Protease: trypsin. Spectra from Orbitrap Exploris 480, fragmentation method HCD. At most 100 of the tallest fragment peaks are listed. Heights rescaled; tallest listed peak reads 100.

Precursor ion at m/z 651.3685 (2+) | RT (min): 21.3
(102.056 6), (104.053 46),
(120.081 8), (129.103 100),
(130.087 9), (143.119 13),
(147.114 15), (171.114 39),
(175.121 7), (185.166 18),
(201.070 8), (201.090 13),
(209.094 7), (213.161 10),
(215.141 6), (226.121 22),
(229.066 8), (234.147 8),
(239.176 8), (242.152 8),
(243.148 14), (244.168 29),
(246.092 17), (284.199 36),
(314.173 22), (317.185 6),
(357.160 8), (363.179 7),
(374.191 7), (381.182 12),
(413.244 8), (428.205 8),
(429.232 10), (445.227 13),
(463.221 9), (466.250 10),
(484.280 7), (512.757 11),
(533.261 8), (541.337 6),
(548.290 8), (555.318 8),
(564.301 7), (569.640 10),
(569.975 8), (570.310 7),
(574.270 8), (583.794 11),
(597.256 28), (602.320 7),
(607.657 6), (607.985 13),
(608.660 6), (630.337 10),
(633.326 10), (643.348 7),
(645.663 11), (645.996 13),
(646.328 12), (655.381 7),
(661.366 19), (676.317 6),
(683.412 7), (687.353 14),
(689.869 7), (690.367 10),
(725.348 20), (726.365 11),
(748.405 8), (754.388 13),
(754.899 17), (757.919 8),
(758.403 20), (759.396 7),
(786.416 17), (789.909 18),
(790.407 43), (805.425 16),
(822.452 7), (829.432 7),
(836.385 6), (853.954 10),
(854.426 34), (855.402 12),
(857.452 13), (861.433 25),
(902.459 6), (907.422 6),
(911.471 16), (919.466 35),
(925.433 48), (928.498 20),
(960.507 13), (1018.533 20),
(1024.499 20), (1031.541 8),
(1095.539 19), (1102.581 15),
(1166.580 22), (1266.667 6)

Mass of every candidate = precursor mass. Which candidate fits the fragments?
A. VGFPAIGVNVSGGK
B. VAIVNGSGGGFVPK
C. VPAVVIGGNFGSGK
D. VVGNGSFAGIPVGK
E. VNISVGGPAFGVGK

B = VAIVNGSGGGFVPK.

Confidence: 99%
Peak identities: 147.11 (y(1)) | 244.17 (y(2)) | 661.37 (y(7)) | 748.41 (y(8)) | 805.43 (y(9)) | 919.47 (y(10)) | 1018.53 (y(11)) | 171.11 (b(2)) | 284.20 (b(3)) | 129.10 (y(1)-H2O) | 130.09 (y(1)-NH3) | 143.12 (a(2)) | 120.08 (Imm-F)
Looks chimeric with: MNKAELVAAVAEKTDM(+15.99)SK [z=3] - 234.15 (y(2)) | 246.09 (b(2)) | 381.18 (y(3)) | 445.23 (b(4)) | 574.27 (b(5)) | 597.26 (y(5)) | 687.35 (b(6)) | 925.43 (y(8)) | 928.50 (b(9)) | 1024.50 (y(9)) | 1095.54 (y(10)) | 1166.58 (y(11))